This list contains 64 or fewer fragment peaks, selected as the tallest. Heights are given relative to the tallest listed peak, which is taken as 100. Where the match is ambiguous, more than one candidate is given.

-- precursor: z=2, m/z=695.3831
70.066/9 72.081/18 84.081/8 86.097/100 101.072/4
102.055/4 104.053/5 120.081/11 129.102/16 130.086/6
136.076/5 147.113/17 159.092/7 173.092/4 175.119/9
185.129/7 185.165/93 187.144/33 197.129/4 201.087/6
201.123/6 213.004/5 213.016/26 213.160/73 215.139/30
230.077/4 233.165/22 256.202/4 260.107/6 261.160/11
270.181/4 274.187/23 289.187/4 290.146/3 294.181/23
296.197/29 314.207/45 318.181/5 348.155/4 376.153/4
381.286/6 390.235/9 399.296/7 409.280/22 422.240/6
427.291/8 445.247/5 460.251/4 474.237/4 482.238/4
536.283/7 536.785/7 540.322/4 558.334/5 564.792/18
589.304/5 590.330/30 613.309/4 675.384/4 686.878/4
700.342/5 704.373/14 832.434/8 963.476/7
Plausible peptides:
1. IVTIMQNPAQFK 0.99
Elemental formula: C63H104N16O17S; Monoisotopic mass: 1388.7486 Da; Mass error: +2.2 ppm; Intensity explained: 74%; Cleavages seen: 9 of 11; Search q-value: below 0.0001; Protein: Small subunit ribosomal protein S18 (CNAG_04883, J9VXH5); Location: 70-81; Order not fixed by the main ion series: I1-V2, P8-A9
Labelled peaks: 70.07 [immonium P], 72.08 [immonium V], 84.08 [immonium K-NH3], 86.10 [immonium L/I], 101.07 [immonium Q], 104.05 [immonium M], 120.08 [immonium F], 129.10 [y1-H2O], 130.09 [y1-NH3], 147.11 [y1], 185.17 [a2], 187.14 [internal TI-CO], 197.13 [internal TI-H2O], 201.12 [internal VT], 213.16 [b2], 215.14 [internal TI], 260.11 [internal MQ], 294.18 [y2], 296.20 [b3-H2O], 314.21 [b3], 399.30 [a4], 409.28 [b4-H2O], 422.24 [y3], 427.29 [b4], 445.25 [internal VTIM], 474.24 [internal TIMQ], 482.24 [y8²⁺], 540.32 [b5-H2O], 558.33 [b5], 589.30 [y10²⁺], 590.33 [y5], 704.37 [y6], 832.43 [y7], 963.48 [y8]
Probably mixed in: IFGPGNQWVTAAK, 2+, precursor 694.87. Ions: 261.16 [b2], 289.19 [y3], 318.18 [b3], 390.24 [y4], 675.38 [y6]

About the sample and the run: The sample was sourced from Cryptococcus neoformans VNI. Cells were broken by bead beating in lysis buffer and the cytoplasmic extract was cleaned on a concentrator gel. Proteins were reduced, alkylated and digested in-gel with trypsin. Label-free nanoLC-MS/MS was run on an EASY-nLC1000 with a Q Exactive HF. Sample conditions: strain: clinical isolate 2807 (VNI); material: cytoplasmic protein extract of yeast cells; medium: minimal medium. Proteins were proteolysed with trypsin. Note that the instrument was Q Exactive HF.